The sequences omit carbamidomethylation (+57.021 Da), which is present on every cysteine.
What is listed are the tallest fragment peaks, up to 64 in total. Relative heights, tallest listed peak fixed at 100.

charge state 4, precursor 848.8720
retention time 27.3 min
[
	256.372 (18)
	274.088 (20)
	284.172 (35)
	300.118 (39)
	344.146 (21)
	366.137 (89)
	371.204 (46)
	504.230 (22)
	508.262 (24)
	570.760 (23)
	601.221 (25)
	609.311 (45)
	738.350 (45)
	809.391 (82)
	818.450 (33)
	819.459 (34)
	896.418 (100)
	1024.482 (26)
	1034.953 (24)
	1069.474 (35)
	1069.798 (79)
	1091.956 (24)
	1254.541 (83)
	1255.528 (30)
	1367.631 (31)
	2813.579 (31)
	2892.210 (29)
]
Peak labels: 284.172 y_2 +HK, 371.204 y_3 +S, 508.262 y_4 +H, 609.311 y_5 +T, 738.350 y_6 +E, 809.391 y_7 +A, 896.418 y_8 +S, 1024.482 y_9 +Q, 1254.541 y_11 +DD, 1367.631 y_12 +L, 1069.474 b_19^2+, 504.230 y_9-NH3^2+, 300.118 PSD internal, 344.146 LDD internal, 601.221 PSDWD internal
Peptide: NAPSDWDSRGKDSYETSQLDDQSAETHSHK selected as M+1
Reliability: probable
Molecular formula: C139H207N43O57
Theoretical neutral mass: 3390.4621 Da
Bonds covered: 10 of 29
Protein match: Osteopontin (SPP1, P10451)
Location: 212-241
Organism: Homo sapiens
Residues the ladder does not order: N1-Q18, H29-K30

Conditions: The material is from Homo sapiens. Recorded for this sample: material: breast milk. The method of fragmentation was HCD.